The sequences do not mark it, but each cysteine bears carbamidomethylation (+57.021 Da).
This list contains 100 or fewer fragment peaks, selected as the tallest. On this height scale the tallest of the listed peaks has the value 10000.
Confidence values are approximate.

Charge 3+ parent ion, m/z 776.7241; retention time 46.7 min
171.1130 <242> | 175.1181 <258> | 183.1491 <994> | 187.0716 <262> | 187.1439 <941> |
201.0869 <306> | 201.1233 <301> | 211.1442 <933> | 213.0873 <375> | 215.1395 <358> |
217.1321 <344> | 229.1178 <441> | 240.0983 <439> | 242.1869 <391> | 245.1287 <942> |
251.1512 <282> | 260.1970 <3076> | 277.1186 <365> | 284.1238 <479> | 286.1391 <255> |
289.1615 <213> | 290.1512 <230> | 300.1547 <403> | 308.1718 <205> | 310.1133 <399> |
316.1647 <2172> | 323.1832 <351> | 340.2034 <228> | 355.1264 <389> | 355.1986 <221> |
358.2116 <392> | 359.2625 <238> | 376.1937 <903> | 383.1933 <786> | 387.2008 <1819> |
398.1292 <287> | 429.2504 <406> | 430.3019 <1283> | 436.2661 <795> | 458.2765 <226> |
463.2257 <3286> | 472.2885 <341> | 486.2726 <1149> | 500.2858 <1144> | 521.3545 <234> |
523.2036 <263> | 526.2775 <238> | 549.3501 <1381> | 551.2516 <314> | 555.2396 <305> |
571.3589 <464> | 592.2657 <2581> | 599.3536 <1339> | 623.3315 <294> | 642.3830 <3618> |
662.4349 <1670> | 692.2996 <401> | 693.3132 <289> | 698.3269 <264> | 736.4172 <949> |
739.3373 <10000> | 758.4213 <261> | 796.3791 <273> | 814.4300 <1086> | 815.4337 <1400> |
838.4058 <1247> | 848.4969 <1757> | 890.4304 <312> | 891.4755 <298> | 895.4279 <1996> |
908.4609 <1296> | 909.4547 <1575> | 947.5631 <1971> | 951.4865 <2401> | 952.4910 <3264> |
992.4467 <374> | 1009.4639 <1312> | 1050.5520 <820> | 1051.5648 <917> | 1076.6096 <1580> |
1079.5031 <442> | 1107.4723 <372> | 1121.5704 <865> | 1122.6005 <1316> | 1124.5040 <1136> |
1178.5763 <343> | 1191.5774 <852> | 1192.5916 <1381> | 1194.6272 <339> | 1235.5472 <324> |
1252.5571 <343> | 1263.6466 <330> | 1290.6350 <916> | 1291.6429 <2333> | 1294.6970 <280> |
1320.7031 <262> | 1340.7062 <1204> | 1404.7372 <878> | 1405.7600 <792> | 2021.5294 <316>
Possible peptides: {"KGHLILGEVEQDNGVFESSGGR": 0.99}
Molecular formula: C99H158N30O35 | Calculated monoisotopic mass: 2327.1506 Da | Order not shown by the fragments: K1-H3, G7-E8
Interpreted peaks:
- y1, 175.1181
- int(GEV), 286.1391
- y3, 289.1615
- int(LGE), 300.1547
- int(GHL), 308.1718
- b3, 323.1832
- y4, 376.1937
- b4, 436.2661
- y5, 463.2257
- a5, 521.3545
- b5, 549.3501
- y6, 592.2657
- b6, 662.4349
- y7, 739.3373
- y8, 838.4058
- b8, 848.4969
- y9, 895.4279
- b9, 947.5631
- y10-NH3, 992.4467
- y10, 1009.4639
- b10, 1076.6096
- y11-NH3, 1107.4723
- y11, 1124.5040
- y12, 1252.5571
Probably mixed in: LPFAAVHGDPDAVIK (2+, m/z 775.42): b2 211.1442, y2 260.1970, b3 358.2116, y3 359.2625, b4 429.2504, y4 430.3019, b5 500.2858, b6 599.3536, y6 642.3830, b7 736.4172, y8 814.4300, b9 908.4609, y9 951.4865, y10 1050.5520, b12 1191.5774

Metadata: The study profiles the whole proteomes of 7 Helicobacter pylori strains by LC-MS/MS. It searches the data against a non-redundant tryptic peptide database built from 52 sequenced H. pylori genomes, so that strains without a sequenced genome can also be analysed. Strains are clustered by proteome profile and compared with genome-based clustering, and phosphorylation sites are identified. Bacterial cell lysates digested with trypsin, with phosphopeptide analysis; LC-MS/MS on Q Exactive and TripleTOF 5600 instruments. Conditions of this sample: organism: Helicobacter pylori. The digest was prepared with trypsin.